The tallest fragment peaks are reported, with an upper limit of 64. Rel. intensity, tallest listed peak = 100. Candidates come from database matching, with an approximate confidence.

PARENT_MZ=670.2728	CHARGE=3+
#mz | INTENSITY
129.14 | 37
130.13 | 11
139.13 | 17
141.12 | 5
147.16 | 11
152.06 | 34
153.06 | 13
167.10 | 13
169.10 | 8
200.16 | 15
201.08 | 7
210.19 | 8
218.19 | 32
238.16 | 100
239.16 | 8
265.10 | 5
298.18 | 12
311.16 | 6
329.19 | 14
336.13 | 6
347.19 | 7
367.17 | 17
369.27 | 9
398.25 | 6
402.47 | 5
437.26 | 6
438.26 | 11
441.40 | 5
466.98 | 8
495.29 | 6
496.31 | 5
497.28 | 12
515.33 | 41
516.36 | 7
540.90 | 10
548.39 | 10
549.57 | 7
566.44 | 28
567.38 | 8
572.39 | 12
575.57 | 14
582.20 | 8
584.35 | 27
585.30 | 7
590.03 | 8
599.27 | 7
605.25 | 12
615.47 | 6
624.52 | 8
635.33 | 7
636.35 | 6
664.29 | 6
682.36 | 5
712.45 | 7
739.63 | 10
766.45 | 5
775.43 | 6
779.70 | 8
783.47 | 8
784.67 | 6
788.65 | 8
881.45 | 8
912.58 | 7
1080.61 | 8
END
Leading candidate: S(ph)PAEAKS(ph)PAEAKS(ph)PAEAK (prob. 0.99)
Mods: phosphorylation on S1, phosphorylation on S7 and phosphorylation on S13 | Molecular formula: C75H128N21O37P3 | Calculated monoisotopic mass: 2007.7993 Da | Mass error: -1.4 ppm | Intensity explained: 59% | Cleavages seen: 9 of 17 | Protein's organism: Mus musculus | Measured neutral mass: 2007.797 Da
Fragment matches:
238.16	b3-H3PO4
515.33	y5
129.14	y1-H2O
218.19	y2
566.44	b6-H3PO4
584.35	y6-H3PO4
367.17	b4-H3PO4 or b7-H3PO4^2
200.16	y2-H2O
329.19	y3-H2O
167.10	b2-H3PO4
438.26	b5-H3PO4
147.16	y1
540.90	y11-H3PO4^2
881.45	y8
624.52	y12-H3PO4^2
1080.61	y11-H3PO4
590.03	y11^2
567.38	b6-H3PO4+i
788.65	y15-H3PO4^2
783.47	y8-H3PO4
347.19	y3
585.30	y6-H3PO4+i
516.36	y5+i
712.45	y7-H3PO4
615.47	b12-H3PO4^2
336.13	b3
682.36	y6
441.40	y8^2
265.10	b2

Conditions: Species sampled: Mus musculus. Recorded on Orbitrap Fusion Lumos. Fragment masses are of low resolution, good to about 0.5 m/z.